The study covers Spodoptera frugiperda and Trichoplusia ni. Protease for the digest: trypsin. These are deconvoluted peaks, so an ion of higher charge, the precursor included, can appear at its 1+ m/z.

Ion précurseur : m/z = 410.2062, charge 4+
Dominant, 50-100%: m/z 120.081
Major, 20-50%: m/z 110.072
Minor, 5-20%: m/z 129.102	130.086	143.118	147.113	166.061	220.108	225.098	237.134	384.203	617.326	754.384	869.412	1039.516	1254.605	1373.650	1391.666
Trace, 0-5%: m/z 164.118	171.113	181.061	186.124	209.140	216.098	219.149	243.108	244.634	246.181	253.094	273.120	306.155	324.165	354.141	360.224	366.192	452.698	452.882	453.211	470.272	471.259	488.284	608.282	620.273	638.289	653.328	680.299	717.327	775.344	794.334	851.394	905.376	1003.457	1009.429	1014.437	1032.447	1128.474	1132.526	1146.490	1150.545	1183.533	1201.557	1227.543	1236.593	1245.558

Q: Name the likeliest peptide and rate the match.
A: {"FVHSQGLDHEQNVK": "99%"}

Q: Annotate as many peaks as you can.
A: immonium H = 110.072, immonium F = 120.081, y1-H2O = 129.102, y1-NH3 = 130.086, internal-GL-CO = 143.118, y1 = 147.113, internal-GL = 171.113, internal-VH-CO = 209.140, internal-SQ = 216.098, a2 = 219.149, internal-HS = 225.098, internal-VH = 237.134, internal-QN = 243.108, y2 = 246.181, internal-DH = 253.094, internal-SQG = 273.120, internal-VHS-H2O = 306.155, internal-VHS = 324.165, y3 = 360.224, b3-H2O = 366.192, b3 = 384.203, y4-H2O = 470.272, y4-NH3 = 471.259, y4 = 488.284, y5 = 617.326, y6 = 754.384, y7-H2O = 851.394, y7 = 869.412, y9 = 1039.516, b10-H2O = 1132.526, y11-H2O = 1236.593, y11 = 1254.605, y12-H2O = 1373.650, y12 = 1391.666

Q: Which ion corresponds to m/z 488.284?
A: The signal at m/z 488.284 is annotated y4: the last 4 residues (QNVK), charge 1+.

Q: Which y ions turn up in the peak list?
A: y1, y2, y3, y4, y5, y6, y7, y9, y11 and y12.

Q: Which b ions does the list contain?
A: b3.